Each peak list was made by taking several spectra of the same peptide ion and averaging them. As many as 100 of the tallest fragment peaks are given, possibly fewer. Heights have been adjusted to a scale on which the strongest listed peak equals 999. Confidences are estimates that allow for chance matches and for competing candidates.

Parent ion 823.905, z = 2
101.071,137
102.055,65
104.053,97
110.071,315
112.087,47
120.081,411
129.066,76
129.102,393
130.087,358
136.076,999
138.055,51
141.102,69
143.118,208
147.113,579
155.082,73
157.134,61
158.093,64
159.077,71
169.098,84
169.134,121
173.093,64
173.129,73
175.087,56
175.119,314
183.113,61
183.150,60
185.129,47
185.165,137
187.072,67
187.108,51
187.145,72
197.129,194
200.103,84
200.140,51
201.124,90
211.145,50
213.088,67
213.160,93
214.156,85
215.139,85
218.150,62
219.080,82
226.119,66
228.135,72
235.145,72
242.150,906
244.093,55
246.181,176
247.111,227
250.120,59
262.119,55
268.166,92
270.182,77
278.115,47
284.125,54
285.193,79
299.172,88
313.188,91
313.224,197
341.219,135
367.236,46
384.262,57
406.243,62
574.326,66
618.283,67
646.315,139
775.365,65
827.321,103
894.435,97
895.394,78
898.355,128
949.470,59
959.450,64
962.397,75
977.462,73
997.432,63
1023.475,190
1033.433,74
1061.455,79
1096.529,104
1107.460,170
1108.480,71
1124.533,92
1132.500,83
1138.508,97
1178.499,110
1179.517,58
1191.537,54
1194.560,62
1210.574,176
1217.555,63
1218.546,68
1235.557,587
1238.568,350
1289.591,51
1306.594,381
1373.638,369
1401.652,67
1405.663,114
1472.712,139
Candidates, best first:
#1 AGLVAPDETTFNYVK plus a sodium ion in place of a proton (+21.982 Da), site not determined (very high, 99%)
Source protein: 3-isopropylmalate dehydratase large subunit (leuC, P0A6A6) | Location: 230-244
Peak assignments:
101.071 a2
120.081 imm(F)
129.066 b2
129.102 y1-H2O
130.087 y1-NH3
136.076 imm(Y)
141.102 internal AP-CO
147.113 y1
169.098 internal AP
185.165 internal LV-CO
213.088 internal PD
213.160 internal LV
214.156 a3
242.150 b3
246.181 y2
250.120 internal NY-CO
262.119 internal FN
268.166 internal VAP
270.182 internal GLV
278.115 internal NY
284.125 internal APD
313.224 a4
341.219 b4
618.283 y10++
775.365 b8
949.470 a10
959.450 b10-H2O
977.462 b10
1023.475 y8
1096.529 a11
1124.533 b11
1138.508 y9
1210.574 a12
1217.555 y10-H2O
1218.546 y10-H2O isotope
1235.557 y10
1238.568 b12
1306.594 y11
1405.663 y12

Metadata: Source organism: Escherichia coli. Fragmentation method: HCD.